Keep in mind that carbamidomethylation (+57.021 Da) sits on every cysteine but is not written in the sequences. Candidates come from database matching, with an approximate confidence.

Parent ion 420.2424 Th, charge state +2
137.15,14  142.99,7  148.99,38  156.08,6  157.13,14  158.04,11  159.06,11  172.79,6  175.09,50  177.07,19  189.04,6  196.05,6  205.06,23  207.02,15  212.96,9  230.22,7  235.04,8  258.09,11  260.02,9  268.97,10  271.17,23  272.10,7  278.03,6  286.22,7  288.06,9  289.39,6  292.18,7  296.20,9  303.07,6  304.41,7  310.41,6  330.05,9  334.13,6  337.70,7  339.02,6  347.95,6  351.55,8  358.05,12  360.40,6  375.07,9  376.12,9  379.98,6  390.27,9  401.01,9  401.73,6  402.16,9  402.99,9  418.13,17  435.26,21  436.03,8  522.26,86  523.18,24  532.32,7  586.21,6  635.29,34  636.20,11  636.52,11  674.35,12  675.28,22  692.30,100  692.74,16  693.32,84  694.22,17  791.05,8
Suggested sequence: FGLSFLR
ID confidence: 0.99
Calculated mass: 838.4701 Da
Precursor mass error: +0.1 ppm
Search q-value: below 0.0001
Protein: Xaa-Pro aminopeptidase (Tery_3411, Q10Z13)
Species: Trichodesmium erythraeum
Measured neutral mass: 838.470 Da
Order not shown by the fragments: none
Peak labels:
137.15,14 [none]  142.99,7 [none]  148.99,38 [none]  156.08,6 [none]  157.13,14 [y1-H2O]  158.04,11 [none]  159.06,11 [none]  172.79,6 [none]  175.09,50 [y1]  177.07,19 [a2]  189.04,6 [none]  196.05,6 [none]  205.06,23 [b2]  207.02,15 [none]  212.96,9 [none]  230.22,7 [none]  235.04,8 [none]  258.09,11 [none]  260.02,9 [none]  268.97,10 [none]  271.17,23 [y2-NH3]  272.10,7 [none]  278.03,6 [none]  286.22,7 [none]  288.06,9 [y2]  289.39,6 [none]  292.18,7 [none]  296.20,9 [none]  303.07,6 [none]  304.41,7 [none]  310.41,6 [none]  330.05,9 [none]  334.13,6 [none]  337.70,7 [none]  339.02,6 [none]  347.95,6 [none]  351.55,8 [none]  358.05,12 [none]  360.40,6 [none]  375.07,9 [none]  376.12,9 [none]  379.98,6 [none]  390.27,9 [none]  401.01,9 [none]  401.73,6 [none]  402.16,9 [none]  402.99,9 [none]  418.13,17 [none]  435.26,21 [y3]  436.03,8 [none]  522.26,86 [y4]  523.18,24 [y4 iso1]  532.32,7 [none]  586.21,6 [none]  635.29,34 [y5]  636.20,11 [y5 iso1]  636.52,11 [none]  674.35,12 [y6-H2O]  675.28,22 [none]  692.30,100 [y6]  692.74,16 [none]  693.32,84 [none]  694.22,17 [none]  791.05,8 [none]

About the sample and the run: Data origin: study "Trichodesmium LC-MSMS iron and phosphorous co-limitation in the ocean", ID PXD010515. The origin of the sample is Trichodesmium erythraeum IMS101. Sample details: strain: IMS101. For digestion, trypsin was used. Acquisition instrument: Orbitrap Fusion. Fragment masses are of low resolution, good to about 0.5 m/z.